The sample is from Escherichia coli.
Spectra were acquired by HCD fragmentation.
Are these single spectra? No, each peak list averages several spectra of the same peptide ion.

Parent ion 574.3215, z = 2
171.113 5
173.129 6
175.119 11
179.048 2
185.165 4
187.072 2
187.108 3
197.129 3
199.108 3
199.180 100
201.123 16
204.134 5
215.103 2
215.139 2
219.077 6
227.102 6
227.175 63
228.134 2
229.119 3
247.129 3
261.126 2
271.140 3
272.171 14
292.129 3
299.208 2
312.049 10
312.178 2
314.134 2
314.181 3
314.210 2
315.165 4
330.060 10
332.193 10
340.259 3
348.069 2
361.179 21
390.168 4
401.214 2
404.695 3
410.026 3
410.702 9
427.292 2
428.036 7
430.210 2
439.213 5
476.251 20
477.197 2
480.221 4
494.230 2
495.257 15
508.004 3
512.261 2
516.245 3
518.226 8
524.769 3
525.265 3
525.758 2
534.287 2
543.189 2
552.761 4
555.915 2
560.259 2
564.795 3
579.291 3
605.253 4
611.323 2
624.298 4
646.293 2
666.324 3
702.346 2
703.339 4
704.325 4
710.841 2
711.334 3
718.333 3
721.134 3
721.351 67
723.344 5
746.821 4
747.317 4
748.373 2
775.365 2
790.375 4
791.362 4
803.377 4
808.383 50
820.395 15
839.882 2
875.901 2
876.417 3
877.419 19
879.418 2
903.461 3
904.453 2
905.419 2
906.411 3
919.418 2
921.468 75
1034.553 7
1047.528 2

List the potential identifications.
IIISPEYQGK (confidence 99%)

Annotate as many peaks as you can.
* 173.129 = int(IS-CO)
* 187.108 = y2-NH3+
* 199.108 = int(PE-CO)
* 199.180 = a2+
* 201.123 = int(IS)
* 204.134 = y2+
* 227.102 = int(PE)
* 227.175 = b2+
* 292.129 = int(YQ)
* 314.134 = int(SPE)
* 314.181 = y3-H2O+
* 314.210 = int(IIS)
* 315.165 = y3-NH3+
* 332.193 = y3+
* 340.259 = b3+
* 361.179 = y6++
* 390.168 = int(PEY)
* 404.695 = y7++
* 427.292 = b4+
* 477.197 = int(SPEY)
* 495.257 = y4+
* 518.226 = int(PEYQ)
* 624.298 = y5+
* 703.339 = y6-H2O+
* 704.325 = y6-NH3+
* 721.351 = y6+
* 790.375 = y7-H2O+
* 791.362 = y7-NH3+
* 808.383 = y7+
* 903.461 = y8-H2O+
* 904.453 = y8-H2O+ M+1
* 921.468 = y8+
* 1034.553 = y9+

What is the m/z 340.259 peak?
The ion observed at m/z 340.259 is b3+. It represents the first 3 residues (III), charge 1+.

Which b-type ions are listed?
b2, b3 and b4.